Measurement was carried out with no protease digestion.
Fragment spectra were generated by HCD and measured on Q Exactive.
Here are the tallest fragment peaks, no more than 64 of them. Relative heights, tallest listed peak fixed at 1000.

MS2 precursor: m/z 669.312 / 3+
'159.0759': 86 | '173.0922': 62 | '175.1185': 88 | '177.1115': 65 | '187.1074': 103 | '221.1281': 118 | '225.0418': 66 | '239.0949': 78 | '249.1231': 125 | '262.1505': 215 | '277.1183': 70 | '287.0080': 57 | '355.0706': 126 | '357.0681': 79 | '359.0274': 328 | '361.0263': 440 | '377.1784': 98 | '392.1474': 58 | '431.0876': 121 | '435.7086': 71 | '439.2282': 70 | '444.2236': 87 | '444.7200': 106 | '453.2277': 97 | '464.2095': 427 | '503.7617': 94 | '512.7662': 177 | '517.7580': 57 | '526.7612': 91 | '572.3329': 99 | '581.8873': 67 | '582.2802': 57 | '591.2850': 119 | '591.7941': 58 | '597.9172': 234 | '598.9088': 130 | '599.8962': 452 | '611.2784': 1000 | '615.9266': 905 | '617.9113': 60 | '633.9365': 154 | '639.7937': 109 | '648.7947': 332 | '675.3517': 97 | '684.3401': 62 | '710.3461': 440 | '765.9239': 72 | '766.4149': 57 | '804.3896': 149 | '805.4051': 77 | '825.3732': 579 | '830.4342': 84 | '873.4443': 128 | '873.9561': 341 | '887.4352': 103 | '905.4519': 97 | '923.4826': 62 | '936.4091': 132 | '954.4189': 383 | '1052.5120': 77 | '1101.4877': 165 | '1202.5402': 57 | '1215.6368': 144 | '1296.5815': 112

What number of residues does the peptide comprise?
Residues: 16.

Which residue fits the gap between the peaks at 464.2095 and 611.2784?
Here the gap is 147.0689, a match for phenylalanine (F) with its residue mass of 147.0684.

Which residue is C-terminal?
Serine, S.

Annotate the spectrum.
262.1505 = y2 +RS; 377.1784 = y3 +D; 464.2095 = y4 +S; 611.2784 = y5 +F; 710.3461 = y6 +V; 825.3732 = y7 +D; 954.4189 = y8 +E; 1101.4877 = y9 +F; 1202.5402 = y10 +T; 675.3517 = b5; 804.3896 = b6 +E; 905.4519 = b7 +T; 453.2277 = b7 2+; 1052.5120 = b8 +F; 526.7612 = b8 2+; 591.2850 = b9 2+ +E; 1296.5815 = b10 +D; 648.7947 = b10 2+; 936.4091 = y8-H2O; 887.4352 = b7-H2O; 444.2236 = b7-H2O 2+; 444.7200 = b7-NH3 2+; 517.7580 = b8-H2O 2+; 582.2802 = b9-H2O 2+; 639.7937 = b10-H2O 2+; 221.1281 = int TF-CO; 249.1231 = int TF; 277.1183 = int FE; 392.1474 = int FED

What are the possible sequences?
DKRFQETFEDVFSDRS
Est. probability: 99%
Competing matches: none